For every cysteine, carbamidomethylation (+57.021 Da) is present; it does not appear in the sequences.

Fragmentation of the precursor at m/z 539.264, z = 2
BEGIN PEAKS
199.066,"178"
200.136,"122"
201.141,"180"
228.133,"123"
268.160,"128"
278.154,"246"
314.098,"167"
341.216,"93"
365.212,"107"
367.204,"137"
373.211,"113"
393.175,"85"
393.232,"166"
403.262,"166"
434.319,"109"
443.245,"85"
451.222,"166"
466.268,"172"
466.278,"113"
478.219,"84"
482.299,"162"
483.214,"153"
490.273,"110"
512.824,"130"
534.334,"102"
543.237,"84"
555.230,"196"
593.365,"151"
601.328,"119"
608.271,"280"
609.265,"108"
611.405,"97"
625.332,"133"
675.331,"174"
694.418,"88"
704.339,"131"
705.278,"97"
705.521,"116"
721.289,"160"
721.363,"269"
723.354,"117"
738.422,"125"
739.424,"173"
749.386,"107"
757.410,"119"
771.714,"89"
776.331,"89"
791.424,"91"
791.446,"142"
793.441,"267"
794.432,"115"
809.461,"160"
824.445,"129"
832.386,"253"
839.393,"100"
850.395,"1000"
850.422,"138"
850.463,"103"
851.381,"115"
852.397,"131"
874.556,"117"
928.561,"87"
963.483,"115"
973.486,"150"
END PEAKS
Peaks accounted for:
* 278.154 = y2
* 393.175 = y3
* 608.271 = y5
* 721.363 = y6
* 850.395 = y7
* 963.483 = y8
* 228.133 = b2
* 704.339 = y6-NH3
* 832.386 = y7-H2O
* 200.136 = a2
First choice: NLELSQDMK
Probability: 0.99
Could also be: nothing close
Modified residues: none | Share of listed intensity explained: 27% | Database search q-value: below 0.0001 | Source protein: Protein phosphatase 1 regulatory subunit 21 (PPP1R21, Q6ZMI0) | Protein's organism: Homo sapiens | Order not shown by the fragments: S5-Q6, M8-K9

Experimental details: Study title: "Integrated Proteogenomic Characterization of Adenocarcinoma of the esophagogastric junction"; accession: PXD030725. This one is from Homo sapiens. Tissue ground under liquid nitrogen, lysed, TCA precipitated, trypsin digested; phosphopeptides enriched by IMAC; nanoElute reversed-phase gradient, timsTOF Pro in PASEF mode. The sample: material: esophagogastric junction tissue. Digestion enzyme: trypsin.